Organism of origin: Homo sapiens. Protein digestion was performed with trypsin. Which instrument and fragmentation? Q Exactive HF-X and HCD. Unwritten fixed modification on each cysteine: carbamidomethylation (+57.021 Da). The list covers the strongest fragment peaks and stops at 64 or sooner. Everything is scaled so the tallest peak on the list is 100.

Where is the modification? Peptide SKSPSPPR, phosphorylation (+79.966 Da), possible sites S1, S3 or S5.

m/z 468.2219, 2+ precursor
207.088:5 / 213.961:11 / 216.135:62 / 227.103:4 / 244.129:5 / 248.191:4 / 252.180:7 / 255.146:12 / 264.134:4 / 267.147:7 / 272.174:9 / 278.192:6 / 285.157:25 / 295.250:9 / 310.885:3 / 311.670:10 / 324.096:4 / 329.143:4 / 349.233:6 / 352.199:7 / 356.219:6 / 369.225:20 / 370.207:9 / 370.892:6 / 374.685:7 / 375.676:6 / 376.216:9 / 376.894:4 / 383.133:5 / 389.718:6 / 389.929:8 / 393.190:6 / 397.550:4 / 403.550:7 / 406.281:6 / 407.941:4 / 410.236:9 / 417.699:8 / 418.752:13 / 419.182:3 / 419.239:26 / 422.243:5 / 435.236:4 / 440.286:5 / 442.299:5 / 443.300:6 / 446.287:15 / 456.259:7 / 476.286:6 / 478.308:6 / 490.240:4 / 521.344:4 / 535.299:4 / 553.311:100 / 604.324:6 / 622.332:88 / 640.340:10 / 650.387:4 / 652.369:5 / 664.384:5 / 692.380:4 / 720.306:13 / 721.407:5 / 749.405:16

b2 at 216.135 and y6 at 720.306: consistent with S3, not with S1. What is seen for b3 at 383.133, y4 at 456.259 and y5 at 553.311 fits S3 and does not fit S5. Result: site S3, SKS[Phospho]PSPPR.

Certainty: 99%
Peak identities: 216.135 (b2), 255.146 (y2-NH3), 272.174 (y2), 285.157 (b3-H3PO4), 311.670 (y6-H3PO4 2+), 352.199 (y3-NH3), 369.225 (y3), 383.133 (b3), 419.239 (precursor-H3PO4 2+), 456.259 (y4), 535.299 (y5-H2O), 553.311 (y5), 622.332 (y6-H3PO4), 720.306 (y6)